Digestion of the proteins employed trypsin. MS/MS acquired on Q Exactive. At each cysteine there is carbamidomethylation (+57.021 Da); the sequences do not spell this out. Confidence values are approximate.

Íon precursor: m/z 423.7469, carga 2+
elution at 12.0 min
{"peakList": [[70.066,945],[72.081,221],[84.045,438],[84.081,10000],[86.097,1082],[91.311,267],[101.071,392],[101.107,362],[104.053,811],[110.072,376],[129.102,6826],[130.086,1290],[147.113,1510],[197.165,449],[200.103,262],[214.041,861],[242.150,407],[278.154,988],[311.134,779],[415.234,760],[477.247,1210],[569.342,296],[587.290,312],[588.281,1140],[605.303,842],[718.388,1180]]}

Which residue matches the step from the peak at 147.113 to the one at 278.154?
Gap 131.041: methionine (M), residue mass 131.040.

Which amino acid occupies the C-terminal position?
Lysine [K].

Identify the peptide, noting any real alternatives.
KLQAQMK
Match probability: 99%

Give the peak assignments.
84.045,Q-NH3 immonium
84.081,K-NH3 immonium
86.097,L/I immonium
101.071,Q immonium
101.107,a1
104.053,M immonium
129.102,y1-H2O
130.086,y1-NH3
147.113,y1
278.154,y2
415.234,precursor-NH3++
477.247,y4
569.342,b5
588.281,y5-NH3
605.303,y5
718.388,y6

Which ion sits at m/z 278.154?
m/z 278.154 is identified as y2, representing the last 2 residues (MK), charge 1+.

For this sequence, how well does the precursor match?
The m/z calculates to 423.7469, so the error is -0.1 ppm.

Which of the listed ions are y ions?
y1, y2, y4, y5 and y6.